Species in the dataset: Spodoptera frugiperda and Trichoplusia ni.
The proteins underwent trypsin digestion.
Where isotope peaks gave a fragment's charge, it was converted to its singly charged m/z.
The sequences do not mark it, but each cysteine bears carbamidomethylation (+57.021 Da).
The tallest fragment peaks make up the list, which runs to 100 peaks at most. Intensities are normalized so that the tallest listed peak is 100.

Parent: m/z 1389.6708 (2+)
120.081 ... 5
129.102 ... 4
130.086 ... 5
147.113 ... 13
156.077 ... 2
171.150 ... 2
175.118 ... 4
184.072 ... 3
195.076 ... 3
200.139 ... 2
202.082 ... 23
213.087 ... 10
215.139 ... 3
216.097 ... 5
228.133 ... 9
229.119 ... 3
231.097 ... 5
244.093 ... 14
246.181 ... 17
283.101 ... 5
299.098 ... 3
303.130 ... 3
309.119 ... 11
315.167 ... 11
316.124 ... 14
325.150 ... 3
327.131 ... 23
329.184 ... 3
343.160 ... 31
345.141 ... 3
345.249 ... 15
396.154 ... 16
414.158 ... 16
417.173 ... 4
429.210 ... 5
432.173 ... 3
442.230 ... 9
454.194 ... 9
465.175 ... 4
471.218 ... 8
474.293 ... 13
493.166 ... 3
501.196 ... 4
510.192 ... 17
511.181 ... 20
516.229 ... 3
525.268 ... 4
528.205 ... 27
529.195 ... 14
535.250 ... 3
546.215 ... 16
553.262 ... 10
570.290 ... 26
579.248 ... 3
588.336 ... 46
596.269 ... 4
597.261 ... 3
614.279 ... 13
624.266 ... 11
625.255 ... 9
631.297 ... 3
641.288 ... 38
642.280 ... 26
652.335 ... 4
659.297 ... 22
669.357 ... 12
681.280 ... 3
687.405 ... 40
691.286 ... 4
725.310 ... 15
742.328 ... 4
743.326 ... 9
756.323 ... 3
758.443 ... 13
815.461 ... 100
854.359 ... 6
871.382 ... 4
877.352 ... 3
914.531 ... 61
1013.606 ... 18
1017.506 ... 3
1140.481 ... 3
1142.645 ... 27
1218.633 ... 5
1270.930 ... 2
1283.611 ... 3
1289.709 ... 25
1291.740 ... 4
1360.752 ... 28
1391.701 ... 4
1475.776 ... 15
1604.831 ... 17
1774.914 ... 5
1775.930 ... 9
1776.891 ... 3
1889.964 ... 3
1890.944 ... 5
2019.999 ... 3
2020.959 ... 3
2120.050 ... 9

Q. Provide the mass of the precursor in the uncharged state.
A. Computed: 2777.327 Da. Method: (m/z − 1.00728) × 2.

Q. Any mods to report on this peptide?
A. No, there is none to report.

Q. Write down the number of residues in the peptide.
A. A total of 26 residues.

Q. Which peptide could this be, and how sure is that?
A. {"ETNSNITEDGIEDAFEVVGAVNEVVK": "99%"}

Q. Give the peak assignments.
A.
* 120.081 = imm. F
* 129.102 = y1-H2O+
* 130.086 = y1-NH3+
* 147.113 = y1+
* 184.072 = NS-H2O internal
* 200.139 = NI-CO internal
* 202.082 = NS internal
* 213.087 = b2-H2O+
* 215.139 = IT internal
* 216.097 = TN internal
* 228.133 = NI internal
* 229.119 = EV internal
* 231.097 = b2+
* 244.093 = NE internal
* 246.181 = y2+
* 303.130 = TNS internal
* 315.167 = SNI internal
* 316.124 = NSN internal
* 325.150 = VNE-H2O internal
* 327.131 = b3-H2O+
* 329.184 = NIT internal
* 343.160 = VNE internal
* 345.141 = b3+
* 345.249 = y3+
* 414.158 = b4-H2O+
* 417.173 = TNSN internal
* 429.210 = NSNI internal
* 432.173 = b4+
* 442.230 = VNEV internal
* 474.293 = y4+
* 528.205 = b5-H2O+
* 529.195 = b5-NH3+
* 546.215 = b5+
* 588.336 = y5+
* 641.288 = b6-H2O+
* 642.280 = b6-NH3+
* 659.297 = b6+
* 687.405 = y6+
* 743.326 = b7-NH3+
* 758.443 = y7+
* 815.461 = y8+
* 871.382 = b8-H2O+
* 914.531 = y9+
* 1013.606 = y10+
* 1142.645 = y11+
* 1289.709 = y12+
* 1360.752 = y13+
* 1475.776 = y14+
* 1604.831 = y15+
* 1774.914 = y17+
* 1775.930 = y17+ M+1
* 1889.964 = y18+
* 2120.050 = y20+

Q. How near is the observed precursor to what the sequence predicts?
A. Calc. m/z 1389.6694, error +1.0 ppm.

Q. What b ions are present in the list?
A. b2, b3, b4, b5 and b6.